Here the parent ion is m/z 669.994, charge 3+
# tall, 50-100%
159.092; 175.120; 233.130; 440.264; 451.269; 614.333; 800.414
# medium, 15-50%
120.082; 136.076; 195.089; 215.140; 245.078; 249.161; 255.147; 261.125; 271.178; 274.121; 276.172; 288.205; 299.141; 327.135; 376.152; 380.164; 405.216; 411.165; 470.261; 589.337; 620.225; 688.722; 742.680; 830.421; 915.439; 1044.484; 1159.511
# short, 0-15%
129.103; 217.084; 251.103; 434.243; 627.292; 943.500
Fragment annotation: 614.333 -> y4, 159.092 -> W immonium, 800.414 -> y5, 175.120 -> y1, 451.269 -> y3, 233.130 -> int PY-28, 136.076 -> Y immonium, 376.152 -> int PYD, 915.439 -> y6, 288.205 -> y2, 589.337 -> b5, 1159.511 -> y8, 620.225 -> int PYDED, 1044.484 -> y7, 271.178 -> y2-17, 276.172 -> b2, 245.078 -> int DE, 261.125 -> int PY, 299.141 -> int YY-28, 120.082 -> F immonium, 405.216 -> b3, 327.135 -> int YY, 217.084 -> int DE-28, 434.243 -> y3-17
Sequences that fit:
1. FKELAPYDEDWYYIR, probability 99%
Modified residues: none
Elemental formula: C97H130N20O27
Bond coverage: 11 of 14
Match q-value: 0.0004
Precursor neutral mass: 2006.960 Da

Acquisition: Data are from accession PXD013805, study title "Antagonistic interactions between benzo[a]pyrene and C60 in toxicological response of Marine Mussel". Source organism: Mytilus galloprovincialis. Experimental condition: material: digestive gland. For digestion, trypsin was used. The instrument in this experiment was LTQ Orbitrap Velos.